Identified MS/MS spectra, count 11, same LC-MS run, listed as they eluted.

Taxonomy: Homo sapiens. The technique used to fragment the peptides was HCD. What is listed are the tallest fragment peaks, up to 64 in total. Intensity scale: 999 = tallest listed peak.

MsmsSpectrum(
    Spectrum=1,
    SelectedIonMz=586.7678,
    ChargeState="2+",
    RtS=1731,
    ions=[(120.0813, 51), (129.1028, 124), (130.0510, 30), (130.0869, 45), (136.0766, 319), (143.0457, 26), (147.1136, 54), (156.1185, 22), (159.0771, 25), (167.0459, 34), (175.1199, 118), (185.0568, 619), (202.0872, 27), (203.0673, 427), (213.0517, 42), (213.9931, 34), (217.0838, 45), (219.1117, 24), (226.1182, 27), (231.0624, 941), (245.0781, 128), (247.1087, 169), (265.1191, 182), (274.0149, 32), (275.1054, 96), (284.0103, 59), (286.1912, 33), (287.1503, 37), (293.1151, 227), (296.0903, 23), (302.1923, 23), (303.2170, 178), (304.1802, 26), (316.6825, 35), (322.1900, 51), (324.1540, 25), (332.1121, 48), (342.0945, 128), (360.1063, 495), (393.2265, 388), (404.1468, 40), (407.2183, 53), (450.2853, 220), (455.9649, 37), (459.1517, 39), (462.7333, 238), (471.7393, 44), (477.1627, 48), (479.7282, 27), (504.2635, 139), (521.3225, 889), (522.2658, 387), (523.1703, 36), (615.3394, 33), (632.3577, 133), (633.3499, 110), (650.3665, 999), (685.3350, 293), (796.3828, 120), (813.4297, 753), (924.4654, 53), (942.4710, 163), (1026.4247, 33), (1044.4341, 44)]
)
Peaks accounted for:
F immonium 120.0813
y_1-H2O 129.1028
y_1-NH3 130.0869
Y immonium 136.0766
y_1 147.1136
a_2 203.0673
b_2-H2O 213.0517
internal DE-CO 217.0838
b_2 231.0624
internal DE 245.0781
internal EY-CO 265.1191
internal EY-H2O 275.1054
y_2-NH3 286.1912
internal EY 293.1151
y_2 303.2170
internal FR 304.1802
y_5-H2O²⁺ 316.6825
a_3 332.1121
b_3-H2O 342.0945
b_3 360.1063
y_6²⁺ 407.2183
y_3 450.2853
y_7-H2O²⁺ 462.7333
y_7²⁺ 471.7393
y_4 521.3225
b_4 523.1703
y_5-H2O 632.3577
y_5 650.3665
y_6 813.4297
y_7-H2O 924.4654
y_7 942.4710
b_8 1026.4247
Match: DDEYEAFRK
P(correct): 99%
Alternative assignments: none
Calculated mass: 1171.5146 Da
Precursor error: +5.5 ppm
Observed mass: 1171.521 Da

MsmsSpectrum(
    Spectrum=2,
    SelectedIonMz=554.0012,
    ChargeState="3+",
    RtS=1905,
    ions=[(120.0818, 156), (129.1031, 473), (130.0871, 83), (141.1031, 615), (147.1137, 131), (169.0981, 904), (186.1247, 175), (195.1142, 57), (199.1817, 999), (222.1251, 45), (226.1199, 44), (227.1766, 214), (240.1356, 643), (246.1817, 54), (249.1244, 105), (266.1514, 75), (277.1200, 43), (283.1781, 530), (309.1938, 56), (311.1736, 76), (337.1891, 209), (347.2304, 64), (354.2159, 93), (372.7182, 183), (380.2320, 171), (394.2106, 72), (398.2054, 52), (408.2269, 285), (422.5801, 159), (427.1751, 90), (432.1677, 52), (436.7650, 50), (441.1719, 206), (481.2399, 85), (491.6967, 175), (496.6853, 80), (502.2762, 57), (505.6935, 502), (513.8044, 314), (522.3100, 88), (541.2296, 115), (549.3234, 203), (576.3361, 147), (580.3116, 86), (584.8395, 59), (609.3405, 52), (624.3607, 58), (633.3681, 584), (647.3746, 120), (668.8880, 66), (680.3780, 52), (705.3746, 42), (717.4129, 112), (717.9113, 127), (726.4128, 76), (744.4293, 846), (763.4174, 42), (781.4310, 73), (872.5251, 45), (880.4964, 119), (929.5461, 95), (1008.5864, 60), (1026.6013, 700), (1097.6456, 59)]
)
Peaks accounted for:
y_1-H2O 129.1031
y_1-NH3 130.0871
internal PA-CO 141.1031
y_1 147.1137
internal PA 169.0981
internal GK 186.1247
a_2 199.1817
internal APG 226.1199
b_2 227.1766
internal APA 240.1356
y_2 246.1817
internal PAP 266.1514
internal PGK 283.1781
internal APAA 311.1736
internal PAPA 337.1891
y_3 347.2304
internal APGK 354.2159
y_8²⁺ 372.7182
internal PGKP 380.2320
internal PAAPG 394.2106
internal PASAA 398.2054
internal PAPAA 408.2269
y_9²⁺ 436.7650
y_11²⁺ 513.8044
internal PAAPGK 522.3100
y_12²⁺ 549.3234
y_6 576.3361
y_13²⁺ 584.8395
y_14-H2O²⁺ 624.3607
y_14²⁺ 633.3681
y_7 647.3746
y_15²⁺ 668.8880
y_16²⁺ 717.4129
y_16²⁺+i 717.9113
y_8-H2O 726.4128
y_8 744.4293
y_9 872.5251
y_10 929.5461
y_11-H2O 1008.5864
y_11 1026.6013
y_12 1097.6456
Match: IIPAPAAPGKPASAATVK
P(correct): 99%
Alternative assignments: none
Calculated mass: 1658.9719 Da
Precursor error: +5.9 ppm
Observed mass: 1658.982 Da

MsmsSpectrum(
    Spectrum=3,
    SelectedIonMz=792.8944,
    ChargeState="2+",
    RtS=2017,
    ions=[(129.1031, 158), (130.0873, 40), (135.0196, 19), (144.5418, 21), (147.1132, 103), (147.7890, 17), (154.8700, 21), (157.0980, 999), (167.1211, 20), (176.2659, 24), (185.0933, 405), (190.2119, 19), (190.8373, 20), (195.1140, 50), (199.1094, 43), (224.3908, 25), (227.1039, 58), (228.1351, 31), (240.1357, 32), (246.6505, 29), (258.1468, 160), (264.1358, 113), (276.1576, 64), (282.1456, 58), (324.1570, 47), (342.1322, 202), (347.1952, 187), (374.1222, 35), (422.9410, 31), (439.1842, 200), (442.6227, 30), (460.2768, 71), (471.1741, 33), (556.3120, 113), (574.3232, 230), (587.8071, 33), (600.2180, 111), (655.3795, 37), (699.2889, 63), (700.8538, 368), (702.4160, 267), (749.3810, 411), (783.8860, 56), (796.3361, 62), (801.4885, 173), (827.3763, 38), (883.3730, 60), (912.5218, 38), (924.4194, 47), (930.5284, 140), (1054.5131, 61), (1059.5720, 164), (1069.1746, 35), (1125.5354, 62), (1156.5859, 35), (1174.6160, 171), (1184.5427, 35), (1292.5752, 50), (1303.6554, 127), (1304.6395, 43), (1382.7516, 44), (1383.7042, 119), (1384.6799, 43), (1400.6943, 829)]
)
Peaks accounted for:
y_1-H2O 129.1031
y_1-NH3 130.0873
y_1 147.1132
a_2 157.0980
b_2 185.0933
internal PP 195.1140
internal PE-CO 199.1094
internal PE 227.1039
internal NL 228.1351
y_2-H2O 258.1468
b_3-H2O 264.1358
y_2 276.1576
b_3 282.1456
internal PPE 324.1570
internal PED 342.1322
y_3 347.1952
internal EDE 374.1222
internal PPED 439.1842
y_4 460.2768
internal PEDE 471.1741
y_5-H2O 556.3120
y_5 574.3232
y_10²⁺ 587.8071
internal PEDEE 600.2180
internal PEDEEV 699.2889
y_12²⁺ 700.8538
y_6 702.4160
y_13²⁺ 749.3810
p-H2O²⁺ 783.8860
y_7 801.4885
b_8 883.3730
y_8-H2O 912.5218
y_8 930.5284
y_9 1059.5720
b_10 1125.5354
y_10-H2O 1156.5859
y_10 1174.6160
y_11 1303.6554
y_12 1400.6943
Match: SPPEDEEVKNLAEK
P(correct): 99%
Alternative assignments: none
Calculated mass: 1583.7679 Da
Precursor error: +4.0 ppm
Observed mass: 1583.774 Da

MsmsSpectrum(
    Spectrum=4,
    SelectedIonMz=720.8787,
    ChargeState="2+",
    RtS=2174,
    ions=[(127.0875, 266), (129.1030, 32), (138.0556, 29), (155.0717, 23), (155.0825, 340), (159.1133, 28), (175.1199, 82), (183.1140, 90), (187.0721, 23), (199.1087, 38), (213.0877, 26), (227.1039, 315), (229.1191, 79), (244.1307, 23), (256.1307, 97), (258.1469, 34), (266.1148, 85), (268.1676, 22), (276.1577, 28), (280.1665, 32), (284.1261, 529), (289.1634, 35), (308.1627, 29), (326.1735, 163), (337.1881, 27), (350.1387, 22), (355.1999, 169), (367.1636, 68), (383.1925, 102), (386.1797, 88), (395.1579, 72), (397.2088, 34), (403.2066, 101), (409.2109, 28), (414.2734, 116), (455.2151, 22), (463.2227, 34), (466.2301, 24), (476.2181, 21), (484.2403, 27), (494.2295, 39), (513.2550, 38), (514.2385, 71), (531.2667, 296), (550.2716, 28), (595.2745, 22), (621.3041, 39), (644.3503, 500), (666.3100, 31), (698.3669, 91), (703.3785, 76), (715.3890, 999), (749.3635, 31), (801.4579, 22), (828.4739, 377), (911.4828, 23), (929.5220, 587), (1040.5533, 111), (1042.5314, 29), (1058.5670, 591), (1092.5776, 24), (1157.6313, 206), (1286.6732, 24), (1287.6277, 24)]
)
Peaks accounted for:
a_2 127.0875
b_2 155.0825
y_1 175.1199
internal PE-CO 199.1087
internal PE 227.1039
internal EV 229.1191
a_3 256.1307
b_3-H2O 266.1148
b_3 284.1261
y_2 289.1634
internal PEV-H2O 308.1627
internal PEV 326.1735
a_4 355.1999
b_4 383.1925
y_3-NH3 386.1797
y_3 403.2066
internal PEVE 455.2151
b_5-H2O 494.2295
y_4-H2O 513.2550
y_4-NH3 514.2385
y_4 531.2667
b_6-H2O 595.2745
y_5 644.3503
y_6-NH3 698.3669
y_6 715.3890
y_7 828.4739
y_8 929.5220
y_9-H2O 1040.5533
y_9 1058.5670
y_10 1157.6313
y_11 1286.6732
Match: GPEVETIALQNNR
P(correct): 99%
Alternative assignments: none
Calculated mass: 1439.7369 Da
Precursor error: +4.2 ppm
Observed mass: 1439.743 Da

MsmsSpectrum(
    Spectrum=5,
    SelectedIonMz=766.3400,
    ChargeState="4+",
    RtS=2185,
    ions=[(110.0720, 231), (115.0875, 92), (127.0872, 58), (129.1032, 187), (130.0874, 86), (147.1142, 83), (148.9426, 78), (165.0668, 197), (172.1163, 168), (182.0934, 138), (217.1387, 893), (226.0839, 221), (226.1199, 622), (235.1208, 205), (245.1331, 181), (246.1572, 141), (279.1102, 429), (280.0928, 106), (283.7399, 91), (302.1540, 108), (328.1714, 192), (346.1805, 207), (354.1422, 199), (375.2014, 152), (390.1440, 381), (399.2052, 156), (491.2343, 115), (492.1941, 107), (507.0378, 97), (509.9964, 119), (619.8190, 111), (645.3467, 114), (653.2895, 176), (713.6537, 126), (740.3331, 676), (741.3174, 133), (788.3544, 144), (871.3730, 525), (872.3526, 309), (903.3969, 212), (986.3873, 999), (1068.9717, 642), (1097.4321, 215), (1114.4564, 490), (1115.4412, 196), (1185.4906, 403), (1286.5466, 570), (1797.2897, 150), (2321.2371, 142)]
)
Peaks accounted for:
y_2 246.1572
y_3 375.2014
y_5 653.2895
y_6 740.3331
y_7 871.3730
y_8 986.3873
y_9-NH3 1097.4321
y_9 1114.4564
y_10 1185.4906
y_11 1286.5466
Match: DC[Carbamidomethyl]QELSLWINEKM[Oxidation]LTAQDMSYDEAR
P(correct): 90%
Alternative assignments: none
Calculated mass: 3061.3467 Da
Precursor error: -5.2 ppm
Observed mass: 3061.331 Da

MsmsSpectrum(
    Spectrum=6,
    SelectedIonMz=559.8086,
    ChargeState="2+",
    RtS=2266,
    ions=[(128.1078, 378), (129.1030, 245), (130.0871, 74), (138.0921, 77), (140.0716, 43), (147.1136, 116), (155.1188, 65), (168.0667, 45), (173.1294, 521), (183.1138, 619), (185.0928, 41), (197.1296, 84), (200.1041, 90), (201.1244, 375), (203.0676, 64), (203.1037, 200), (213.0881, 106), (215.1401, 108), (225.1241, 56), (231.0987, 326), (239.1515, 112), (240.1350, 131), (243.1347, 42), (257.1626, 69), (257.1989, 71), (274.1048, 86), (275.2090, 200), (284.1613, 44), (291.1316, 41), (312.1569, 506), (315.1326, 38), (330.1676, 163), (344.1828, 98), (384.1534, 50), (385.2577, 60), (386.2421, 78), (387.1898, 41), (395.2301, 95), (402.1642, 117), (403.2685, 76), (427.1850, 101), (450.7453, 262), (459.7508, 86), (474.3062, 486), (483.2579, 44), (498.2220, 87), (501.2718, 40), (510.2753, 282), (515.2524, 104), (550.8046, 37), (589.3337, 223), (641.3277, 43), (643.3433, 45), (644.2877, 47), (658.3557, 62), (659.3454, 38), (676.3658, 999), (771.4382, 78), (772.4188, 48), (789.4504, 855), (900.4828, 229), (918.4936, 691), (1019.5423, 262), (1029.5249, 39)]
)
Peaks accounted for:
y_1-H2O 129.1030
y_1-NH3 130.0871
y_1 147.1136
a_2 173.1294
b_2-H2O 183.1138
internal AQ 200.1041
b_2 201.1244
internal SD 203.0676
internal TE-CO 203.1037
internal TE-H2O 213.0881
internal EL-CO 215.1401
internal EL-H2O 225.1241
internal TE 231.0987
internal EL 243.1347
internal QK 257.1626
y_2-H2O 257.1989
internal SDA 274.1048
y_2 275.2090
b_3-H2O 312.1569
internal DAQ 315.1326
b_3 330.1676
internal TEL 344.1828
y_3-H2O 385.2577
y_3-NH3 386.2421
internal LSDA 387.1898
y_7²⁺ 395.2301
internal SDAQ 402.1642
y_3 403.2685
y_8-H2O²⁺ 450.7453
y_8²⁺ 459.7508
y_4 474.3062
y_9-H2O²⁺ 501.2718
y_9²⁺ 510.2753
p-H2O²⁺ 550.8046
y_5 589.3337
y_6-H2O 658.3557
y_6-NH3 659.3454
y_6 676.3658
y_7-H2O 771.4382
y_7-NH3 772.4188
y_7 789.4504
y_8-H2O 900.4828
y_8 918.4936
y_9 1019.5423
Match: VTELSDAQKK
P(correct): 99%
Alternative assignments: none
Calculated mass: 1117.5979 Da
Precursor error: +4.2 ppm
Observed mass: 1117.603 Da

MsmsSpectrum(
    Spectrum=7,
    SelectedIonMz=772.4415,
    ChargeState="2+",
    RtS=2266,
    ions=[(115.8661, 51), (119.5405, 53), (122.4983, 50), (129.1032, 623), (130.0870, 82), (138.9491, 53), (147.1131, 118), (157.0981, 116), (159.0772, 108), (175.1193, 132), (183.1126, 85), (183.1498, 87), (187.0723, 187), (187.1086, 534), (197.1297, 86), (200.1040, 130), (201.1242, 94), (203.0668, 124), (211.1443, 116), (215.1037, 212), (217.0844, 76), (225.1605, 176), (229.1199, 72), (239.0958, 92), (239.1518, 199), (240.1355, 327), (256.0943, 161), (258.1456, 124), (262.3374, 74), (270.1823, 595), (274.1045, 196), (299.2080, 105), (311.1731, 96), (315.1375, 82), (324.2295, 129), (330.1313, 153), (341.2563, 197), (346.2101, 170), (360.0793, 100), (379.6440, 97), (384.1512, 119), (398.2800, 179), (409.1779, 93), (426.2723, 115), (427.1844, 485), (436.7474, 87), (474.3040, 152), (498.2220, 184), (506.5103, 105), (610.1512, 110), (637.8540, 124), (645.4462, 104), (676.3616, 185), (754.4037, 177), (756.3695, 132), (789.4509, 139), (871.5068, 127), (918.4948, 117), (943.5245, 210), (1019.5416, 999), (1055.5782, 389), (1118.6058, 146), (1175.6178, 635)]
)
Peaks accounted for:
a_2 129.1032
y_1-NH3 130.0870
y_1 147.1131
b_2 157.0981
internal GVT-H2O 240.1355
internal SDA-H2O 256.0943
internal GVT 258.1456
b_3 270.1823
internal SDA 274.1045
a_5 398.2800
b_5 426.2723
y_4 474.3040
y_12²⁺ 637.8540
y_6 676.3616
y_7 789.4509
y_8 918.4948
y_9 1019.5416
y_10 1118.6058
y_11 1175.6178
Match: VGLVGVTELSDAQKK
P(correct): 99%
Alternative assignments: none
Calculated mass: 1542.8617 Da
Precursor error: +4.4 ppm
Observed mass: 1542.868 Da

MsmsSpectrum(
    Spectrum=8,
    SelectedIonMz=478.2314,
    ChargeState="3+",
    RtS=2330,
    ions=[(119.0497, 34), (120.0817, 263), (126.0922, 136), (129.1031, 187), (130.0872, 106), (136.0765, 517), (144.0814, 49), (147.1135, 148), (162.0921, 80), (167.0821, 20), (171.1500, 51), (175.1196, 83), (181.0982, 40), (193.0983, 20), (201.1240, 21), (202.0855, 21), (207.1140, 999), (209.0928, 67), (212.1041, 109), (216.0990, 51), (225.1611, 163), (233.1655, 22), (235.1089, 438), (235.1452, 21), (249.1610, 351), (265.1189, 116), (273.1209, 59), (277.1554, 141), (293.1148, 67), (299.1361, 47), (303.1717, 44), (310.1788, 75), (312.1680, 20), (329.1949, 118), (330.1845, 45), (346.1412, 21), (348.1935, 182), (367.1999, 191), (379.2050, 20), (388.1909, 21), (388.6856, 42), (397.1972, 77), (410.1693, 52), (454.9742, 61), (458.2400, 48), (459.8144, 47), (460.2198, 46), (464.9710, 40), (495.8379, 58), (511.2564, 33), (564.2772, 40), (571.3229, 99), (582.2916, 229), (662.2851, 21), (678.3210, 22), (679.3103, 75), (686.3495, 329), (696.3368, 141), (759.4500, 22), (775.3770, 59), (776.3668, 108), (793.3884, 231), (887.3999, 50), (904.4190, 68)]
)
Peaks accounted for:
F immonium 120.0817
y_1-H2O 129.1031
y_1-NH3 130.0872
Y immonium 136.0765
y_1 147.1135
internal NS 202.0855
a_2 207.1140
internal PN 212.1041
internal SQ 216.0990
b_2 235.1089
internal LY-CO 249.1610
internal YE-CO 265.1189
internal SQG 273.1209
internal LY 277.1554
internal YE 293.1148
internal PNS 299.1361
y_2 310.1788
b_3-H2O 330.1845
b_3 348.1935
y_3 367.1999
y_7-H2O²⁺ 388.1909
y_7-NH3²⁺ 388.6856
y_7²⁺ 397.1972
b_4 511.2564
y_5-H2O 564.2772
y_5 582.2916
y_6-H2O 678.3210
y_6-NH3 679.3103
y_6 696.3368
y_7-H2O 775.3770
y_7-NH3 776.3668
y_7 793.3884
y_8-H2O 904.4190
Match: SFLYEPNSQGYK
P(correct): 99%
Alternative assignments: none
Calculated mass: 1431.6670 Da
Precursor error: +3.7 ppm
Observed mass: 1431.672 Da

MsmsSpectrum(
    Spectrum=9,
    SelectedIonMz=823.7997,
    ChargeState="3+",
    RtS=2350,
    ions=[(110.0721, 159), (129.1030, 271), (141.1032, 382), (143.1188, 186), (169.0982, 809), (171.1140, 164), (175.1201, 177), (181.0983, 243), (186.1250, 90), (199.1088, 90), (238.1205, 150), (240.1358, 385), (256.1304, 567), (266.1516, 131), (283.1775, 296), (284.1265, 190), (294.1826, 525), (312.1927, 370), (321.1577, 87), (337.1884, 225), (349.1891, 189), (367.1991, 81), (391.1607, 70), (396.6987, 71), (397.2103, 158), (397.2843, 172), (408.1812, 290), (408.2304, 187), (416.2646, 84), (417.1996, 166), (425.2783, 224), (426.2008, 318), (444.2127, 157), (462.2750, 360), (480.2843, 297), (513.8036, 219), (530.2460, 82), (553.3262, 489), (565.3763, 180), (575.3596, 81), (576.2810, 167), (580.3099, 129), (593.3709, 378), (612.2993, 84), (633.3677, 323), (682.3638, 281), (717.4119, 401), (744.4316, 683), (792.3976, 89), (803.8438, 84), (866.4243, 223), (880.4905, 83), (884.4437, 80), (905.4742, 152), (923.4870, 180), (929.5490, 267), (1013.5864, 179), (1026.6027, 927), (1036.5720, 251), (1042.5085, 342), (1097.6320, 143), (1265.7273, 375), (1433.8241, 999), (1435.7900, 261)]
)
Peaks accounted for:
y_1-H2O 129.1030
a_2 141.1032
b_2 169.0982
internal TP-CO 171.1140
internal TP-H2O 181.0983
internal GK 186.1250
internal TP 199.1088
b_3-H2O 238.1205
internal APA 240.1358
b_3 256.1304
internal PAP 266.1516
internal PGK 283.1775
internal PTI-H2O 294.1826
internal PTI 312.1927
internal PAPA 337.1884
internal TPAP 367.1991
internal PTII 425.2783
b_5-H2O 426.2008
b_5 444.2127
internal PAPTI 480.2843
y_11²⁺ 513.8036
internal PAPTII 593.3709
b_7 612.2993
y_14²⁺ 633.3677
y_16²⁺ 717.4119
y_8 744.4316
b_9-H2O 792.3976
b_10-H2O 905.4742
b_10 923.4870
y_10 929.5490
y_22²⁺ 1013.5864
y_11 1026.6027
b_11 1036.5720
y_12 1097.6320
y_14 1265.7273
y_16 1433.8241
Match: PASSTPAPTIIPAPAAPGKPASAATVK
P(correct): 90%
Alternative assignments: none
Calculated mass: 2468.3639 Da
Precursor error: +5.4 ppm
Observed mass: 2468.377 Da

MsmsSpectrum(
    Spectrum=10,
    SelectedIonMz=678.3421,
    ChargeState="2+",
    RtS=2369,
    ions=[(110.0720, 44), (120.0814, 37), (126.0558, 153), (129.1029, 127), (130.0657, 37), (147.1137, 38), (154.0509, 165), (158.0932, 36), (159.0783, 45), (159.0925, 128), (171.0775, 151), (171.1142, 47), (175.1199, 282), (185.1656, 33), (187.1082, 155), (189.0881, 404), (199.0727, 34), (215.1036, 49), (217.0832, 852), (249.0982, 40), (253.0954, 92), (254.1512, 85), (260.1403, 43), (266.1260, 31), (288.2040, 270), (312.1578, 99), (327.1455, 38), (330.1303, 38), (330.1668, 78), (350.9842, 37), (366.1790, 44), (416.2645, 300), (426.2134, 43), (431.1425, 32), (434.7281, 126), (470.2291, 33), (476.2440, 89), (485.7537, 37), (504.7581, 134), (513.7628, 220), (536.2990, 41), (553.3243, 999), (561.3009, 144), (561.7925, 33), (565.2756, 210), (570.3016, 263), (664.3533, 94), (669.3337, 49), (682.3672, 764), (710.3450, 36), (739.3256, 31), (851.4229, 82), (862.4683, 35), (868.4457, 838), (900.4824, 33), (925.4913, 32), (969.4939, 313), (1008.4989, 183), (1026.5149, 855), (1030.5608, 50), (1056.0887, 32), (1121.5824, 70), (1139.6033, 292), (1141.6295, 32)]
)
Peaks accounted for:
H immonium 110.0720
y_1-NH3 158.0932
internal GT 159.0783
W immonium 159.0925
internal LG 171.1142
y_1 175.1199
a_2 189.0881
b_2-H2O 199.0727
b_2 217.0832
internal HQ 266.1260
y_2 288.2040
b_3-H2O 312.1578
b_3 330.1668
y_3 416.2645
y_6-NH3²⁺ 426.2134
y_6²⁺ 434.7281
b_5-H2O 470.2291
y_7-H2O²⁺ 476.2440
y_8-H2O²⁺ 504.7581
y_8²⁺ 513.7628
y_4-NH3 536.2990
y_4 553.3243
y_9-H2O²⁺ 561.3009
y_9-NH3²⁺ 561.7925
y_9²⁺ 570.3016
y_5-H2O 664.3533
p-H2O²⁺ 669.3337
y_5 682.3672
y_6-NH3 851.4229
y_6 868.4457
y_7 969.4939
y_8-H2O 1008.4989
y_8 1026.5149
y_9-H2O 1121.5824
y_9 1139.6033
Match: SELGTWEHQLR
P(correct): 99%
Alternative assignments: none
Calculated mass: 1354.6630 Da
Precursor error: +4.9 ppm
Observed mass: 1354.670 Da

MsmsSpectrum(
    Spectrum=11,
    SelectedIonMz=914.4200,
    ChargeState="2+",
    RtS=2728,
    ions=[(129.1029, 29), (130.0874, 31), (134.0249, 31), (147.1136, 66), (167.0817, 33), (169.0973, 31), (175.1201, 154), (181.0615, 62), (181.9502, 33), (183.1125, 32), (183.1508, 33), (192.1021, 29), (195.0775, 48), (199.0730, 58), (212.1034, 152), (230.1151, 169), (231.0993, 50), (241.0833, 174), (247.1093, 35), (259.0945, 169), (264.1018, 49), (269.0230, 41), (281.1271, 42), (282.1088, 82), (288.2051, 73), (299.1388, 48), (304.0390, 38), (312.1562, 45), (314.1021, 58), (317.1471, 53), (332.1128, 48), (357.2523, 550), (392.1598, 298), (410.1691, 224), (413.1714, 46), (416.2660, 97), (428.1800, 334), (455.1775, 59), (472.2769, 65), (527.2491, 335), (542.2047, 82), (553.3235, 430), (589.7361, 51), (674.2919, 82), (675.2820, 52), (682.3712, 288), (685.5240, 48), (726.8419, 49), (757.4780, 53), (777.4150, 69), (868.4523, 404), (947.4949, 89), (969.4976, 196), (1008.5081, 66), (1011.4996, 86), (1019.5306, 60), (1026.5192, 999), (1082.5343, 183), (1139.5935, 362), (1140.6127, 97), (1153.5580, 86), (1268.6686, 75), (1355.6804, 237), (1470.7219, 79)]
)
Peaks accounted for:
y_1 175.1201
a_2 231.0993
b_2-H2O 241.0833
b_2 259.0945
y_2 288.2051
internal DSE-H2O 314.1021
internal DSE 332.1128
y_3 416.2660
b_4-H2O 455.1775
y_4 553.3235
y_5 682.3712
y_6 868.4523
y_7 969.4976
y_8-H2O 1008.5081
y_8 1026.5192
y_9 1139.5935
y_11 1355.6804
y_12 1470.7219
Match: EEVDSELGTWEHQLR
P(correct): 90%
Alternative assignments: none
Calculated mass: 1826.8435 Da
Precursor error: -9.9 ppm
Observed mass: 1826.825 Da